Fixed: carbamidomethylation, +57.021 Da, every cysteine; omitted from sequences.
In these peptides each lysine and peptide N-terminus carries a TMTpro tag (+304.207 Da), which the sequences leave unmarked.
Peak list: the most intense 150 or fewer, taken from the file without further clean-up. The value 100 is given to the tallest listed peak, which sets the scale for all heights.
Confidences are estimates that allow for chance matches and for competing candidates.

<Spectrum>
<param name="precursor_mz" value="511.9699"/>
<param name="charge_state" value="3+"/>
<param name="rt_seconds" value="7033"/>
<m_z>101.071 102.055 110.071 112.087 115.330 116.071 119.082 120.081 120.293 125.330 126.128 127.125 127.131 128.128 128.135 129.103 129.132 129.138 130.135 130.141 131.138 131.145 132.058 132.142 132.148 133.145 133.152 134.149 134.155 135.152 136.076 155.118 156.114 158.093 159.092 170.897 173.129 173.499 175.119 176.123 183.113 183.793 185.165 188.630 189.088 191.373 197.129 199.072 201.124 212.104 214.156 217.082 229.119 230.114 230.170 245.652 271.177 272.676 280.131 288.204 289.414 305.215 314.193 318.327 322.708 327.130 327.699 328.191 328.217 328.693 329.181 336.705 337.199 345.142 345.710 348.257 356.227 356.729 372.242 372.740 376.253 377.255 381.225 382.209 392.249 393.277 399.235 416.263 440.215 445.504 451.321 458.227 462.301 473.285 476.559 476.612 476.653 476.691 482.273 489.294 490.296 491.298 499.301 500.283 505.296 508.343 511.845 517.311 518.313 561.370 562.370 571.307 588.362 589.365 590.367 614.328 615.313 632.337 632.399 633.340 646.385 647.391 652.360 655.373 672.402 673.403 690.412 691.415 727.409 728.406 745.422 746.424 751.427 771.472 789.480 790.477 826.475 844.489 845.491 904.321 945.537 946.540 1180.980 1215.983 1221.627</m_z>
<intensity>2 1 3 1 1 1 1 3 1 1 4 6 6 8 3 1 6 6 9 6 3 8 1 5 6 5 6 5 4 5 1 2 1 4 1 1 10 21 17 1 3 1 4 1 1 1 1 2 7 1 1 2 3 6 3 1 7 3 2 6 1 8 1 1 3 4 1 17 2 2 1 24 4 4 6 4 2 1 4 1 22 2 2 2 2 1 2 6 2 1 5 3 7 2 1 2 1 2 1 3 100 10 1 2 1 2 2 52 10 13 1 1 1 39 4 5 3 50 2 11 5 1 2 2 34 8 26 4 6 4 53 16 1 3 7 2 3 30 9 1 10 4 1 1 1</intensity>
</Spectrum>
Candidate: ANVTVLDTQIR
Assignment confidence: near certain
Chemical formula: C60[13C]7H117N17[15N]2O21; Calculated mass: 1532.8847 Da; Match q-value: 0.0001; From protein: Myoferlin (Myof, Q69ZN7); Protein positions: 700-710; Organism: Mus musculus; Precursor neutral mass: 1532.888 Da
Matched peaks: {"490.296": "b2", "745.422": "y6", "517.311": "y4", "632.337": "y5", "589.365": "b3", "672.402": "b4-H2O", "844.489": "y7", "690.412": "b4", "376.253": "b1", "175.119": "y1", "746.424": "y6 isotope", "561.370": "a3", "633.340": "y5 isotope", "173.129": "internal VT-CO", "491.298": "b2 isotope", "945.537": "y8", "518.313": "y4 isotope", "845.491": "y7 isotope", "130.135": "reporter", "131.145": "reporter", "128.128": "reporter", "305.215": "tag ion", "673.403": "b4-H2O isotope", "462.301": "a2", "789.480": "b5", "271.177": "y2-NH3", "201.124": "internal VT", "129.138": "reporter", "230.114": "internal TQ", "130.141": "reporter", "133.152": "reporter", "132.148": "reporter", "288.204": "y2", "127.131": "reporter", "727.409": "y6-H2O", "127.125": "reporter", "129.132": "reporter", "416.263": "y3", "133.145": "reporter", "132.142": "reporter", "135.152": "reporter", "134.149": "reporter", "614.328": "y5-H2O", "327.130": "internal DTQ-H2O", "345.142": "internal DTQ", "590.367": "b3 isotope", "134.155": "reporter", "946.540": "y8 isotope", "691.415": "b4 isotope", "348.257": "a1", "126.128": "reporter", "158.093": "y1-NH3", "728.406": "y6-H2O isotope", "128.135": "reporter", "131.138": "reporter", "183.113": "internal VT-H2O", "771.472": "b5-H2O", "229.119": "internal LD", "615.313": "y5-NH3", "458.227": "internal LDTQ", "826.475": "y7-H2O", "101.071": "Q immonium", "199.072": "internal DT-H2O", "217.082": "internal DT", "500.283": "y4-NH3", "399.235": "y3-NH3", "377.255": "b1 isotope", "790.477": "b5 isotope", "562.370": "a3 isotope", "212.104": "internal TQ-H2O", "499.301": "y4-H2O", "176.123": "y1 isotope", "189.088": "internal DT-CO", "112.087": "R-NH3 immonium"}

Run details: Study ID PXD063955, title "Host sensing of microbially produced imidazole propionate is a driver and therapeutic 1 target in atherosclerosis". In terms of species, the sample is from Mus musculus. The proteins had been digested by trypsin. The peptide ions were fragmented by HCD; the mass spectrometer was Orbitrap Fusion.